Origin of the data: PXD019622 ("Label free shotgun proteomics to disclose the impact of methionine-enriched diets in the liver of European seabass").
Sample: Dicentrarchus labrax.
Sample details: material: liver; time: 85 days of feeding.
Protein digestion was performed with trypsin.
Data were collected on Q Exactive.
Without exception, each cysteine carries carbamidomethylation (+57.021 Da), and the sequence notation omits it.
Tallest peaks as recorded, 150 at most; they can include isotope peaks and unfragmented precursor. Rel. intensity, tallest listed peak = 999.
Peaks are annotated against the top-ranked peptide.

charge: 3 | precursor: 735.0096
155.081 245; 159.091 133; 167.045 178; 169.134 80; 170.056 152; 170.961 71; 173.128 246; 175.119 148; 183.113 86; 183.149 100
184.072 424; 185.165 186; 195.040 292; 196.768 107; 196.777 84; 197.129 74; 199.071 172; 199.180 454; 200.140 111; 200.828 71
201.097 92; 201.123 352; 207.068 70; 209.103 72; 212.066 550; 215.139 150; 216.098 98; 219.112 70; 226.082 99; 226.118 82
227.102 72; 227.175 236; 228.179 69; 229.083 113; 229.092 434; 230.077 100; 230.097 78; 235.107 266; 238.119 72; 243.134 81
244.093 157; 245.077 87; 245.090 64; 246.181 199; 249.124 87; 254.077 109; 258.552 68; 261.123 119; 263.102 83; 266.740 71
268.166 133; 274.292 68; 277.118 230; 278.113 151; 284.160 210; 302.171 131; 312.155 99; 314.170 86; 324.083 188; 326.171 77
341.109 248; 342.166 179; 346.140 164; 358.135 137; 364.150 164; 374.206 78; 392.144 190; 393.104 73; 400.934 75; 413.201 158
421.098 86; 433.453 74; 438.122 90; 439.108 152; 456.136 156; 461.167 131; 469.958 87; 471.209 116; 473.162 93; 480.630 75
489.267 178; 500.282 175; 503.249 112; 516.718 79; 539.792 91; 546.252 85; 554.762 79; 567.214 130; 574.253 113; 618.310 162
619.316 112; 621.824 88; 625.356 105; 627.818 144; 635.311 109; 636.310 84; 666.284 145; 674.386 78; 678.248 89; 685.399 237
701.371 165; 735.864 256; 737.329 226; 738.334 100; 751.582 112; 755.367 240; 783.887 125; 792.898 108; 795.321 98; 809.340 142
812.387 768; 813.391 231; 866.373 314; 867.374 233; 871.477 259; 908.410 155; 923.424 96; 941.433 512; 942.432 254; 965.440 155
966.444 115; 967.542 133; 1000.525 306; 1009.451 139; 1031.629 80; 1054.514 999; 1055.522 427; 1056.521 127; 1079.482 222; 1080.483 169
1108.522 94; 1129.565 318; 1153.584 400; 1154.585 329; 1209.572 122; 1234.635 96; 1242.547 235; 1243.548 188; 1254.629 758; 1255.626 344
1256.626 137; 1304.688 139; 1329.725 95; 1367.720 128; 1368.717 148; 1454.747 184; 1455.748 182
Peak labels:
246.181 y2
489.267 y4
618.310 y5
755.367 y6
812.387 y7
941.433 y8
1054.514 y9
1153.584 y10
1254.629 y11
627.818 y11++
1367.720 y12
1454.747 y13
229.092 b2
358.135 b3
473.162 b4
923.424 y8-H2O
783.887 y14-NH3++
212.066 b2-NH3
341.109 b3-NH3
456.136 b4-NH3
201.097 a2
284.160 internal-SLT-H2O
302.171 internal-SLT
346.140 internal-FES-H2O
364.150 internal-FES
392.144 internal-EDF
230.097 b2 iso1
619.316 y5 iso1
813.391 y7 iso1
942.432 y8 iso1
1055.522 y9 iso1
1056.521 y9 iso2
1154.585 y10 iso1
1255.626 y11 iso1
1256.626 y11 iso2
1368.717 y12 iso1
1455.748 y13 iso1
Sequence: NNEDFESLTVLEGHENEVK, 0.99
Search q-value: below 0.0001
Protein match: Probable cytosolic iron-sulfur protein assembly protein CIAO1 (CIAO1, A0A8P4GMD4)
Protein's organism: Dicentrarchus labrax
Measured neutral mass: 2202.007 Da
Stretches of unproven order: F5-E6, N16-E17, V18-K19